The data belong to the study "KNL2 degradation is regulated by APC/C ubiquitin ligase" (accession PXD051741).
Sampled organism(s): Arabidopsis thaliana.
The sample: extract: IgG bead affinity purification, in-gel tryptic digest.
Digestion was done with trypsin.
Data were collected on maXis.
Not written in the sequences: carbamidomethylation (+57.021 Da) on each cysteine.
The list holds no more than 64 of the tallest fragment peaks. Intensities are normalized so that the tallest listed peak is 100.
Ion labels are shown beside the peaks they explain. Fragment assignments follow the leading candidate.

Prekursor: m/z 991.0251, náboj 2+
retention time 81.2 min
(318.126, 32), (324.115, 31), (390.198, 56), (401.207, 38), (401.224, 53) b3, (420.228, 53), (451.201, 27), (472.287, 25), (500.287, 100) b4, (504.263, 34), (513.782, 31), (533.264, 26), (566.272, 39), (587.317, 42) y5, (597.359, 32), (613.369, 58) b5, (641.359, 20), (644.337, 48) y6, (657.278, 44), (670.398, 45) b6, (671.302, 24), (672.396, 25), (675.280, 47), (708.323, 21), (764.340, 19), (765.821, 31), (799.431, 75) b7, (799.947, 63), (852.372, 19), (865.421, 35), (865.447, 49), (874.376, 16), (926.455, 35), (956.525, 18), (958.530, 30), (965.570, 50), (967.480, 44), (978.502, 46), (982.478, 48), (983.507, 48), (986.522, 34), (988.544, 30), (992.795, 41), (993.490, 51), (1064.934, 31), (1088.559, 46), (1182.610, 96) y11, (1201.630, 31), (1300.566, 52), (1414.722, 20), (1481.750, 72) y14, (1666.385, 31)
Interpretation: (+26)-IFNVLGEPVDNLGPVDTR [tentative, 40%]